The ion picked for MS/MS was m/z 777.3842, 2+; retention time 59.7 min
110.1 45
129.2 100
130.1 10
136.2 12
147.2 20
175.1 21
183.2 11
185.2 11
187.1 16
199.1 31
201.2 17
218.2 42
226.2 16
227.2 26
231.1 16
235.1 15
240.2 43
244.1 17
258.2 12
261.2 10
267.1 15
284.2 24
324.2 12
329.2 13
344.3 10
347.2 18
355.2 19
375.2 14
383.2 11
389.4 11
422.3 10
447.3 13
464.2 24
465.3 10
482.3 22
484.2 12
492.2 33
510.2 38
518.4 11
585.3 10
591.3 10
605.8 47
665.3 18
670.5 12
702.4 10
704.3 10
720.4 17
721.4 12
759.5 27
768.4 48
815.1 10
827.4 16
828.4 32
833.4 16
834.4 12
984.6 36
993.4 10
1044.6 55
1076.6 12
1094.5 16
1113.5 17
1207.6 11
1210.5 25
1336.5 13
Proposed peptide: ENEHPLLC[Carbamidomethyl]TLEKA
Conf.: 99%
Modified residues: carbamidomethylation on C8 | Elemental formula: C66H108N18O23S | Calculated mass: 1552.7555 Da | Error: -1.1 ppm | Bond coverage: 9 of 12 | Precursor neutral mass: 1552.754 Da
Matched peaks: 110.1 (imm(H)); 201.2 (y2-NH3); 218.2 (y2); 244.1 (b2); 329.2 (y3-H2O); 347.2 (y3); 355.2 (b3-H2O); 482.3 (a4); 492.2 (b4-H2O); 510.2 (b4); 591.3 (y10^2); 702.4 (b6-H2O); 720.4 (b6); 721.4 (y6); 768.4 (parent-H2O^2); 833.4 (b7); 834.4 (y7); 993.4 (b8); 1044.6 (y9); 1094.5 (b9); 1207.6 (b10)

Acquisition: Conditions of this sample: organism: Salmonella enterica serovar Typhimurium; material: cells; medium: M9CA medium with glucose. Peptides were generated by digestion with trypsin. Instrument of acquisition: Orbitrap Fusion Lumos. Fragment masses are of low resolution, good to about 0.5 m/z.